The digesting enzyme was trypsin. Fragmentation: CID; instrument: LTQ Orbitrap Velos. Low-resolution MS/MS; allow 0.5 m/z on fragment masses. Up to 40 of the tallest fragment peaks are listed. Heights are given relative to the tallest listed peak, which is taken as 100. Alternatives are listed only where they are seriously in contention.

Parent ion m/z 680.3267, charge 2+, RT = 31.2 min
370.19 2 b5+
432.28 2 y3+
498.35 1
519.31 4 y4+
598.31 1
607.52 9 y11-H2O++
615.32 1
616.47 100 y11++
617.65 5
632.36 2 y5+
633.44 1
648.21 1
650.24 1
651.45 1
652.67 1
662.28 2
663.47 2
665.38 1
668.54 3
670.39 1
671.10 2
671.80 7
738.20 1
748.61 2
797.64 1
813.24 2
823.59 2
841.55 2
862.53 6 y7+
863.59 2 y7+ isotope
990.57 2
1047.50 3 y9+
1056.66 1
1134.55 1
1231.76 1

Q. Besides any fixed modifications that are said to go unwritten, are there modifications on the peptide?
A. No.

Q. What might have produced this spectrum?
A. GAPSGQTELSQER
Conf.: high, 99%

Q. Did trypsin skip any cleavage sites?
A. No missed sites.

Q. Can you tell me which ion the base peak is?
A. The ion y11++ gives the peak at m/z 616.47; it corresponds to the last 11 residues (PSGQTELSQER), charge 2+.

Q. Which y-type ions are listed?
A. y3, y4, y5, y7, y9 and y11.

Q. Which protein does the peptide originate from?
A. Transcription factor Gibbin (AHDC1, Q5TGY3), residues 820 to 832.